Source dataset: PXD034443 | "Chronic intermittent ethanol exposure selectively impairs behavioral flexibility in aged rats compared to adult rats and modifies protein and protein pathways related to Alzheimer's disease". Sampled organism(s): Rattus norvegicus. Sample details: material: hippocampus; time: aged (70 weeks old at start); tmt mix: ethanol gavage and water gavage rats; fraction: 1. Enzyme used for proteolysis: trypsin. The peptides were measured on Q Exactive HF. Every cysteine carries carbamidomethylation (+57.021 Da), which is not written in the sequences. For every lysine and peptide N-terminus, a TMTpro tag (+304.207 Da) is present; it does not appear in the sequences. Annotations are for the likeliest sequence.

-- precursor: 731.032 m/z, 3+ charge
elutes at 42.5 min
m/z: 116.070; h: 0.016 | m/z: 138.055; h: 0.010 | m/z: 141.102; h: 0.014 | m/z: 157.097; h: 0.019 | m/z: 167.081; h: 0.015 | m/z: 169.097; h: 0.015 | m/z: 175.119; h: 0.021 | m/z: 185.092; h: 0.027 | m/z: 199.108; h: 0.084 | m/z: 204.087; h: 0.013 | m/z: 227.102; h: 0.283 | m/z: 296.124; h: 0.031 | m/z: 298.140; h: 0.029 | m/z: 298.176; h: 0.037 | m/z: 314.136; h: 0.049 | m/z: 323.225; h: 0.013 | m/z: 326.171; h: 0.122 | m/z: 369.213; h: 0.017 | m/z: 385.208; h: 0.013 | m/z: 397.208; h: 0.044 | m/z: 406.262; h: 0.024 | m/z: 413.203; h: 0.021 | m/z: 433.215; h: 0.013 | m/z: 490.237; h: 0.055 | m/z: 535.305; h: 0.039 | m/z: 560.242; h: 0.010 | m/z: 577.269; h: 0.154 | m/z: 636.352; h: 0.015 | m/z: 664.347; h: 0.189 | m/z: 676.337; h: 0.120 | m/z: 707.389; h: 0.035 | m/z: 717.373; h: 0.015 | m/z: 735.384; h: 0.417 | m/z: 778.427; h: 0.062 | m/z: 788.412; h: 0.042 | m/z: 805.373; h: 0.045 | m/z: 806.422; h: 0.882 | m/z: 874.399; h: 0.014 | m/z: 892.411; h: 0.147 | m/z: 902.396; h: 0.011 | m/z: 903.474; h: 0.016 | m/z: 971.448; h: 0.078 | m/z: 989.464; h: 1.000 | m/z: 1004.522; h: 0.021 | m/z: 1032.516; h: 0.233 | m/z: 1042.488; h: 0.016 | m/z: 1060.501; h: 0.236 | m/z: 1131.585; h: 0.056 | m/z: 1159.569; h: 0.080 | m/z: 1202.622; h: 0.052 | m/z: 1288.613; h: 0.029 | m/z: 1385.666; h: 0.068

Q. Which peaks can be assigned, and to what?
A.
y1	175.119
y5	433.215
y6	490.237
y7	577.269
y8	676.337
y9	805.373
y10	892.411
y11	989.464
y12	1060.501
y13	1159.569
y14	1288.613
y15	1385.666
b1	406.262
b2	535.305
b3	664.347
b4	735.384
b5	806.422
b6	903.474
b7	1032.516
b8	1131.585
b9	1202.622
y7-NH3	560.242
y10-H2O	874.399
y11-H2O	971.448
y12-H2O	1042.488
b4-H2O	717.373
b5-H2O	788.412
a3	636.352
a4	707.389
a5	778.427
a7	1004.522
int. AP-CO	141.102
int. PS-CO	157.097
int. PS-H2O	167.081
int. AP	169.097
int. PS	185.092
int. PE-CO	199.108
int. PE	227.102
int. PSE-H2O	296.124
int. APE	298.140
int. PSE	314.136
int. PEV	326.171
int. APEV	397.208
int. PSEV	413.203

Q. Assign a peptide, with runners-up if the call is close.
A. TEEAAPEVAPSEVSGGGGSR - 99%

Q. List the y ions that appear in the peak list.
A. y1, y5, y6, y7, y8, y9, y10, y11, y12, y13, y14 and y15.